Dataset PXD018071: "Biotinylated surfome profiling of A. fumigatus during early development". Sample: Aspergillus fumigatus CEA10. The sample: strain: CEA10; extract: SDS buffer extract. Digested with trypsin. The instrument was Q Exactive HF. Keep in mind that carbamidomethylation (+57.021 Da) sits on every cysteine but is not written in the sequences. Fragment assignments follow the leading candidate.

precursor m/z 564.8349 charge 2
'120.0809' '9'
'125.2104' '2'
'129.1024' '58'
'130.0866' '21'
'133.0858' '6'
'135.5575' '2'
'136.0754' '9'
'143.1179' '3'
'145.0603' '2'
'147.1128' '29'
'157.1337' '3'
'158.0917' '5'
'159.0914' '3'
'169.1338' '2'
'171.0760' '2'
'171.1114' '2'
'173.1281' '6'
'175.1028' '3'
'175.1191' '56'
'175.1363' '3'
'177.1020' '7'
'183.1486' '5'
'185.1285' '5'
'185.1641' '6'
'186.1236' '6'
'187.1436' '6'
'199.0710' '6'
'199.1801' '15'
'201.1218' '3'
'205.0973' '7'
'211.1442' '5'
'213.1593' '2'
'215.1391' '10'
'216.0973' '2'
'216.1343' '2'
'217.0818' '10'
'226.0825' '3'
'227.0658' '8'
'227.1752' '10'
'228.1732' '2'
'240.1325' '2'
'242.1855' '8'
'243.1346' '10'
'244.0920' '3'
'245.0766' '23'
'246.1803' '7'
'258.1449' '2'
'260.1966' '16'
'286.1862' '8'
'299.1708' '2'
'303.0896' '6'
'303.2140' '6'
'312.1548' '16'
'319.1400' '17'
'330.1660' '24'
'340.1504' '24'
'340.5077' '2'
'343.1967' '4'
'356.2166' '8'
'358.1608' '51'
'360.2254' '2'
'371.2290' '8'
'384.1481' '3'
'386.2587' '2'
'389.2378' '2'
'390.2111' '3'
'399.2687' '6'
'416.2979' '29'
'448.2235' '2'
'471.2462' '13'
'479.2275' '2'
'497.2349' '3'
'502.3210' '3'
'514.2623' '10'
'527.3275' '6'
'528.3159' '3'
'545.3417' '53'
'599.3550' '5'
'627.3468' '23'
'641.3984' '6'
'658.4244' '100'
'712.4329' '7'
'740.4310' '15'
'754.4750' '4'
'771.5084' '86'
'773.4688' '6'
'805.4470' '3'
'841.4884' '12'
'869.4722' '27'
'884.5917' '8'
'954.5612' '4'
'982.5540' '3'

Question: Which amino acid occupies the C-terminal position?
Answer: K, that is, lysine.

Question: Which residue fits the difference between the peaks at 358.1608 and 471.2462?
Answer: The two peaks differ by 113.0854; this matches leucine or isoleucine (L/I), residue mass 113.0841.

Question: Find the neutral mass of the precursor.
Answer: Taking the proton mass 1.00728 off the m/z and then multiplying by 2 gives 1127.655 Da.

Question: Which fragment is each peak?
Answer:
y1 +K	147.11
y2 +L	260.20
y3 +E	389.24
y4 +R	545.34
y5 +L	658.42
y6 +L	771.51
y6++	386.26
b3 +LDE	358.16
b4 +L	471.25
b6 +LR	740.43
b7 +E	869.47
b8 +L	982.55
y1-H2O	129.10
y1-NH3	130.09
y2-H2O	242.19
y3-H2O	371.23
y4-H2O	527.33
y4-NH3	528.32
y5-NH3	641.40
y6-NH3	754.48
b3-H2O	340.15
a2	201.12
a3	330.17
a6	712.43
a8	954.56
LL-CO internal	199.18
EL-CO internal	215.14
DE-CO internal	217.08
DE-H2O internal	227.07
LL internal	227.18
EL internal	243.13
DE internal	245.08
ELL internal	356.22

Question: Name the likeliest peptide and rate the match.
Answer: LDELLRELK (98%)

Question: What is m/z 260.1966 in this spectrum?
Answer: Ion y2 is the peak at m/z 260.1966: the last 2 residues (LK), charge 1+.

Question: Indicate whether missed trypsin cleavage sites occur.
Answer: The chain stayed uncut after R6, which makes 1.